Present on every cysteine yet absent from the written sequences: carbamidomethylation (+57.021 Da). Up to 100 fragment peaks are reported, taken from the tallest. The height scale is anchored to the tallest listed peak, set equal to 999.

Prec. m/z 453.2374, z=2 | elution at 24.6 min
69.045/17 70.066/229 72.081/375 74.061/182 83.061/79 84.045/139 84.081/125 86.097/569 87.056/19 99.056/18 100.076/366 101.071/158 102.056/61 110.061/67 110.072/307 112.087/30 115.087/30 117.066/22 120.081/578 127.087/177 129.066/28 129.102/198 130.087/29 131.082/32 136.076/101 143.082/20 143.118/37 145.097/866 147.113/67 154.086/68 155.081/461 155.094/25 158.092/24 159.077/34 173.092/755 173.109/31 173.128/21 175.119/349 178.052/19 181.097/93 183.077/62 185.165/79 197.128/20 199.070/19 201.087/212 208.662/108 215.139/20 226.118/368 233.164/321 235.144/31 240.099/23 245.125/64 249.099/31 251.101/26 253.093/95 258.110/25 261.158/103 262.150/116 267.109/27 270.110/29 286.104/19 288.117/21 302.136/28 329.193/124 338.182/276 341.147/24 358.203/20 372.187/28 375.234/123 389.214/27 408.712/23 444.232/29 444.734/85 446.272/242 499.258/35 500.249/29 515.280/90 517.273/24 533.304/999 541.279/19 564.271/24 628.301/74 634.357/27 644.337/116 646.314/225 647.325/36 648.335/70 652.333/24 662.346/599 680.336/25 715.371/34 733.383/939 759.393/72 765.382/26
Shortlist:
1. ATAESALSR	99%
Modifications: none | Formula: C36H64N12O15 | Monoisotopic mass: 904.4614 Da | Precursor mass error: -1.3 ppm | Explained intensity: 56% | Bonds covered: 7 of 8 | From protein: N-ethylammeline chlorohydrolase (RAM_47565, A0A9R0P7W5) | Residues: 198-206 | Precursor neutral mass: 904.460 Da | Order not shown by the fragments: A1-T2
Fragment annotation: 533.304 y5; 733.383 y7; 145.097 a2; 173.092 b2; 662.346 y6; 86.097 immonium L/I; 155.081 b2-18; 226.118 b3-18; 175.119 y1; 446.272 y4; 201.087 int(AE); 74.061 immonium T; 84.045 immonium E-18; 375.234 y3; 262.150 y2; 245.125 y2-17; 183.077 int(AE-18); 102.056 immonium E; 159.077 int(SA); 715.371 y7-18; 131.082 int(SA-28); 112.087 immonium R-17; 444.232 precursor-18^2; 270.110 int(AES-18); 302.136 int(TAE); 158.092 y1-17; 408.712 y8-18^2; 288.117 int(AES)
Likely also present: FLEQQNK, 2+, precursor 453.74. Ions: 147.113 y1; 261.158 b2; 389.214 y3; 517.273 y4; 646.314 y5; 759.393 y6

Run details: The biological material was derived from Amycolatopsis mediterranei S699. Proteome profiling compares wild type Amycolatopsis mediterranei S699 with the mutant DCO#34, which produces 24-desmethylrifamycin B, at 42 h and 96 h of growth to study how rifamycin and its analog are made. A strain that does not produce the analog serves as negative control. Cells lysed in SDS/DTT buffer with heat-freeze cycles and bead beating, acetone/TCA precipitation, trypsin digestion (in-solution or in-gel), nanoLC C18 reversed-phase with data-dependent MS/MS on an Orbitrap. Recorded for this sample: material: cells. The proteins underwent trypsin digestion. Spectra were acquired on Q Exactive.